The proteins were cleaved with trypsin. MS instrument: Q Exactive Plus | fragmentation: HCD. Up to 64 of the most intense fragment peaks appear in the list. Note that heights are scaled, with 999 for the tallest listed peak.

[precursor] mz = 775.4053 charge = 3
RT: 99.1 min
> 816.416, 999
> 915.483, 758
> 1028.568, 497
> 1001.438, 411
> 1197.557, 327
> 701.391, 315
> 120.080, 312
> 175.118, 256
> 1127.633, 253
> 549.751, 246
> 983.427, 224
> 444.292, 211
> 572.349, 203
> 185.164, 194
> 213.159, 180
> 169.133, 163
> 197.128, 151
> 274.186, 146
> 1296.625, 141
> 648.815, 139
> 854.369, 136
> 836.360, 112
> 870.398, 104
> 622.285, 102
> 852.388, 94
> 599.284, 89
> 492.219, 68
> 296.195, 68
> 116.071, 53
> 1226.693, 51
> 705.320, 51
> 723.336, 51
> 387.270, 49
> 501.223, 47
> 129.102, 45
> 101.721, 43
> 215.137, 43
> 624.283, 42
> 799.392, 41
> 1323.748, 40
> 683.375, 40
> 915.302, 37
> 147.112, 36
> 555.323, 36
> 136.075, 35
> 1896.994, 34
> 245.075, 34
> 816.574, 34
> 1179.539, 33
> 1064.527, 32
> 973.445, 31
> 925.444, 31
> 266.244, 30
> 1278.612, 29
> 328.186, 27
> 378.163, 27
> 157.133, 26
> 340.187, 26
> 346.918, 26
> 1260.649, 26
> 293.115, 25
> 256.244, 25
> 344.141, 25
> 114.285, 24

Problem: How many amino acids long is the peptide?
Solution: 20 residues.

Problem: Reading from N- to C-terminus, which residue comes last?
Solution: Arginine, written R.

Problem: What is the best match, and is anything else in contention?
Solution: MPTFFETFPVVLVDEQGIVR
Match confidence: 0.98
Lower-ranked matches: none found

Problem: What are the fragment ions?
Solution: {"120.080": "F immonium", "169.133": "internal PV-28", "175.118": "y1", "185.164": "internal VL-28", "197.128": "internal PV", "213.159": "internal VL", "245.075": "internal DE", "274.186": "y2", "296.195": "internal PVV", "328.186": "internal LVD", "344.141": "internal VDE", "378.163": "internal FET", "387.270": "y3", "444.292": "y4", "555.323": "y5-17", "572.349": "y5", "622.285": "internal PTFFE", "624.283": "b5", "683.375": "y6-18", "701.391": "y6", "799.392": "y7-17", "816.416": "y7", "836.360": "b7-18", "854.369": "b7", "915.483": "y8", "973.445": "a8", "983.427": "b8-18", "1001.438": "b8", "1028.568": "y9", "1127.633": "y10", "1179.539": "b10-18", "1197.557": "b10", "1226.693": "y11", "1278.612": "b11-18", "1296.625": "b11", "1323.748": "y12"}

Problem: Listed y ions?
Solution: y1, y2, y3, y4, y5, y6, y7, y8, y9, y10, y11 and y12.